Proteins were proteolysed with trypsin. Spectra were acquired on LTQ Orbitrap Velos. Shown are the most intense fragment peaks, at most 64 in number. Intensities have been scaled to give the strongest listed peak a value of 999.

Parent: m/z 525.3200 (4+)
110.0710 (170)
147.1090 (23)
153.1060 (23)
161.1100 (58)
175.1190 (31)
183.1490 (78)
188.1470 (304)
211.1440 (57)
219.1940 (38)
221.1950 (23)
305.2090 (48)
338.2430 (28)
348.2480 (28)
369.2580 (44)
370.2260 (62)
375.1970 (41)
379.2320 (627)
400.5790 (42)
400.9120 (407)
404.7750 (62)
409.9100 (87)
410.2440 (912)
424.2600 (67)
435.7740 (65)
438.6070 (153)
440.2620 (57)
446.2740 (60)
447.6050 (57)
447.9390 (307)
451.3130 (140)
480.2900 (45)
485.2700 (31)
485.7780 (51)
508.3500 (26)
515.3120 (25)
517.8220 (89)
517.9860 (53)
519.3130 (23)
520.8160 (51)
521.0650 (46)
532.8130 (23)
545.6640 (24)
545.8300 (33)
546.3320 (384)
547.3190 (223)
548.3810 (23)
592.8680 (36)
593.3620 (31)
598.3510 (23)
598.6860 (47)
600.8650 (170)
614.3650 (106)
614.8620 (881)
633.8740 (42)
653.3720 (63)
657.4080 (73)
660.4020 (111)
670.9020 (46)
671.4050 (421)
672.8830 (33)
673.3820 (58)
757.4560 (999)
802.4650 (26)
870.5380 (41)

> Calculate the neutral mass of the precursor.
2097.251 Da, from (m/z − 1.00728) × 4.

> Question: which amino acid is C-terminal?
Arginine, i.e. R.

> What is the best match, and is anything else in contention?
[+304.2054]-K[+304.2054]APEGHLPLTSALR, probability 99%

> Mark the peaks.
m/z 110.0710: H immonium
m/z 175.1190: y1
m/z 183.1490: LP-CO internal
m/z 211.1440: LP internal
m/z 305.2090: tag ion
m/z 369.2580: b1^2
m/z 370.2260: y7-H2O^2
m/z 379.2320: y7^2
m/z 404.7750: b2^2
m/z 410.2440: b6^3
m/z 435.7740: y8^2
m/z 446.2740: y4
m/z 447.9390: b7^3
m/z 480.2900: b8^3
m/z 517.8220: b4^2
m/z 517.9860: b9^3
m/z 520.8160: precursor-H2O^4
m/z 521.0650: precursor-NH3^4
m/z 532.8130: y10^2
m/z 546.3320: b5^2
m/z 547.3190: y5
m/z 614.8620: b6^2
m/z 660.4020: y6
m/z 671.4050: b7^2
m/z 757.4560: y7
m/z 870.5380: y8

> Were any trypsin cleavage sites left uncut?
1; cleavage was missed after K1.

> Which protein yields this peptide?
GUN4-like domain-containing protein (PTTT1_LOCUS35405, A0A8J9TSA2), residues 83 to 96.